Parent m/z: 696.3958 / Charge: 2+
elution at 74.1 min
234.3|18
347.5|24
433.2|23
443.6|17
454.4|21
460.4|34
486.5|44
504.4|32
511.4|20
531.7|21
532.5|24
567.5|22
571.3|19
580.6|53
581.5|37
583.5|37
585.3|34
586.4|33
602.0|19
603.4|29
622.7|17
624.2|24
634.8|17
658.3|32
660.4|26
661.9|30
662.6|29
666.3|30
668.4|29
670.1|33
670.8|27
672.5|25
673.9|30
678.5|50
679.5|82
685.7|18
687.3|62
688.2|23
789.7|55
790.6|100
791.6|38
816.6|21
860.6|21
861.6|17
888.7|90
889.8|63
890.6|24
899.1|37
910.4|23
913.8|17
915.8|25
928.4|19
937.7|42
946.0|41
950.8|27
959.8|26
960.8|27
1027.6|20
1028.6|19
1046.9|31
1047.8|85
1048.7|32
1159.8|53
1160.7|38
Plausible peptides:
- MTLSAVSELILSK, 99%
Calculated mass: 1390.7742 Da | Error: +2.1 ppm | Cleavages seen: 8 of 12 | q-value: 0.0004 | Source protein: Calcium-dependent secretion activator 2 (Cadps2, Q8BYR5) | Protein positions: 227-239 | Precursor neutral mass: 1390.777 Da | Order taken from the database: M1-T2, S7-L9, S12-K13
Labelled peaks: 234.3 (y2), 347.5 (y3), 433.2 (b4), 460.4 (y4), 504.4 (b5), 580.6 (y11^2), 603.4 (b6), 672.5 (b7-18), 687.3 (p-18^2), 789.7 (y7), 888.7 (y8), 889.8 (y8 13C), 959.8 (y9), 1027.6 (b10-18), 1046.9 (y10), 1159.8 (y11), 1160.7 (y11 13C)

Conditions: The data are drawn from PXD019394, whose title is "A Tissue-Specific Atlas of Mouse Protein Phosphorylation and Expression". This sample is of Mus musculus origin. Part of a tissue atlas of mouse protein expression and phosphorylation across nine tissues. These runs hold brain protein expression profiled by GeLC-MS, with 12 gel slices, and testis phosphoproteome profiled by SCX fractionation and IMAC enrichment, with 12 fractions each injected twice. Sample details: run type: fraction series; material: brain; extract: whole proteome, in-gel tryptic digest; fraction: 4. Proteins were digested with trypsin. Acquisition: CID on LTQ Orbitrap. Fragment m/z values are accurate only to about 0.5.